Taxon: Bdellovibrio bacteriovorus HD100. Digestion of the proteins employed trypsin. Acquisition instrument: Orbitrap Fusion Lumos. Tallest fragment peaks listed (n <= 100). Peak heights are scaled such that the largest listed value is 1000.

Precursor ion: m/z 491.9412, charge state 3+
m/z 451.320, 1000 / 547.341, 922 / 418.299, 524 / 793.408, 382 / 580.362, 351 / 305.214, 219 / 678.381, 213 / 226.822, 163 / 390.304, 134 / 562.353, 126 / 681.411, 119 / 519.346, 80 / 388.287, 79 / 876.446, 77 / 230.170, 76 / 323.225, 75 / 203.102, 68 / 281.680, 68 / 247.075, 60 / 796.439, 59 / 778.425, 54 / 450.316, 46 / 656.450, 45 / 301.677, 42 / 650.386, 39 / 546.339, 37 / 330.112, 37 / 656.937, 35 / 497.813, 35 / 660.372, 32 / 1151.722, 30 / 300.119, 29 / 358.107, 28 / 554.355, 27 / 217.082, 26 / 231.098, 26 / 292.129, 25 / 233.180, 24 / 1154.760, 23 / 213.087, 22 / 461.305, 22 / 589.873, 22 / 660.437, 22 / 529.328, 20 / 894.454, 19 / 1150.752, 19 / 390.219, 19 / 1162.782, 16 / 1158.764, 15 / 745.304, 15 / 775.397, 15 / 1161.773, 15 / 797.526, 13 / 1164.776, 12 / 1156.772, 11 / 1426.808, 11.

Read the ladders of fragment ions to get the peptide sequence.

A neutral mass of 1472.802 Da follows from the precursor at m/z 491.9412 with charge 3+.

y ladder from the C-terminus, baseline water + proton = 19.018:
y1 451.320: +432.302 = K(+304.21)
y2 580.362: +129.042 = E
y3 681.411: +101.049 = T
y4 796.439: +115.028 = D
Delta mass, final y ion to intact peptide (MH+): 677.37 = a gap (residues unknown)

b series, read from the N-terminus, beginning at a proton (1.007):
b1 418.299: +417.292 = L/I with the terminal +304.21
b2 547.341: +129.042 = E
b3 678.381: +131.040 = M
b4 793.408: +115.027 = D
b5 894.454: +101.046 = T
Last b -> MH+ - H2O (whole peptide): 561.34 = possibly E + K(+304.21)

It matches [TMTpro]-IEMDTEK[TMTpro], which is 1472.804 Da by calculation. The ladders do not distinguish L from I.

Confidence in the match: 99%
Labelled peaks: 203.10 (internal TE-CO), 213.09 (internal TE-H2O), 217.08 (internal DT), 231.10 (internal TE), 247.08 (internal MD), 281.68 (y2-H2O^2+), 305.21 (whole tag), 390.30 (a1), 418.30 (b1), 451.32 (y1), 519.35 (a2), 529.33 (b2-H2O), 547.34 (b2), 562.35 (y2-H2O), 580.36 (y2), 650.39 (a3), 660.37 (b3-H2O), 678.38 (b3), 681.41 (y3), 775.40 (b4-H2O), 778.43 (y4-H2O), 793.41 (b4), 796.44 (y4), 876.45 (b5-H2O), 894.45 (b5)